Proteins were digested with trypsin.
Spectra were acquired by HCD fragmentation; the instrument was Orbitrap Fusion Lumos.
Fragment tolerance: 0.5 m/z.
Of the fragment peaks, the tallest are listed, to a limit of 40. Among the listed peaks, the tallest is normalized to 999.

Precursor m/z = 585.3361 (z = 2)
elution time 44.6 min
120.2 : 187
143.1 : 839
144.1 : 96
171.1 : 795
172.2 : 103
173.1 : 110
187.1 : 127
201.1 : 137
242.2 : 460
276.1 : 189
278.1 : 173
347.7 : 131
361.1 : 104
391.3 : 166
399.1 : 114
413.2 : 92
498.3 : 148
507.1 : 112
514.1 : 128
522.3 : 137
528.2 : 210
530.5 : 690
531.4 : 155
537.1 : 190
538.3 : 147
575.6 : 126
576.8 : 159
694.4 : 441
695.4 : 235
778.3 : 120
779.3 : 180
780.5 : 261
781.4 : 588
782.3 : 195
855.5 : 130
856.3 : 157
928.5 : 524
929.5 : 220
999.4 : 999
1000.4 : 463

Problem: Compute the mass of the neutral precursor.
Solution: The value is 1168.658 Da, the product of (m/z − 1.00728) and 2.

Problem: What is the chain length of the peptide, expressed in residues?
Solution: 11 residues long.

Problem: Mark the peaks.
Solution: 120.2 [F immonium] | 143.1 [a_2] | 171.1 [b_2] | 242.2 [b_3] | 347.7 [y_6^2] | 361.1 [a_4] | 391.3 [y_7^2] | 498.3 [y_4] | 694.4 [y_6] | 695.4 [y_6 iso1] | 781.4 [y_7] | 782.3 [y_7 iso1] | 928.5 [y_8] | 929.5 [y_8 iso1] | 999.4 [y_9] | 1000.4 [y_9 iso1]

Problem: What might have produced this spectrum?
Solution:
#1 AVAFSPVTELK[Label:13C(6)15N(2)]	high

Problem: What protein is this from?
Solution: 6-phosphofructokinase type B (A0A8D0P2C7), residues 733 to 743 (shared; other genes: 9).

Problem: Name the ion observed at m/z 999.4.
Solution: Ion y_9 is the peak at m/z 999.4: the last 9 residues (AFSPVTELK), charge 1+.